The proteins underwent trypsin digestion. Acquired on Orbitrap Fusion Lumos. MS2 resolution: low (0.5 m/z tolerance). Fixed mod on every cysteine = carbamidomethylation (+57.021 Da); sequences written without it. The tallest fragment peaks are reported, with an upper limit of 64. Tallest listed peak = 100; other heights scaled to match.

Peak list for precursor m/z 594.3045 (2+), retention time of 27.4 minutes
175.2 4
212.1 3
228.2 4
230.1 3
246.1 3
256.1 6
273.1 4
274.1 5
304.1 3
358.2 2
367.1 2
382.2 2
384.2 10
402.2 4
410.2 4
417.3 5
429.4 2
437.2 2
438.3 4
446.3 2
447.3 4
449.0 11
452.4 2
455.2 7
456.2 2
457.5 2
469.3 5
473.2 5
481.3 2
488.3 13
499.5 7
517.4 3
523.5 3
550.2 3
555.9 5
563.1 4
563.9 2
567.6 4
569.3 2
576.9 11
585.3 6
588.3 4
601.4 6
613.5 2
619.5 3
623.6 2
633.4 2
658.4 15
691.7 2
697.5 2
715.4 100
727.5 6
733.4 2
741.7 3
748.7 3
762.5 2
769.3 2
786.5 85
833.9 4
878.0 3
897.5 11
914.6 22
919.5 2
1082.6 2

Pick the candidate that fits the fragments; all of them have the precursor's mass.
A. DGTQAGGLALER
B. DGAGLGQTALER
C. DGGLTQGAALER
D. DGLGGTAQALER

A. For the b and y ions, the match counts are 14 for A, 5 for B, 5 for C and 4 for D.

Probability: 0.99
Peaks accounted for: y_7 at 715.4, y_8 at 786.5, y_9 at 914.6, y_6 at 658.4, y_4 at 488.3, y_9-H2O²⁺ at 449.0, y_9-NH3 at 897.5, b_4-H2O at 384.2, b_5-H2O at 455.2, b_3-H2O at 256.1, y_5 at 601.4, b_5 at 473.2, y_3 at 417.3, b_3 at 274.1, b_4 at 402.2, y_1 at 175.2, a_3 at 246.1, y_2 at 304.1, y_7²⁺ at 358.2, y_7-H2O at 697.5, b_7-H2O at 569.3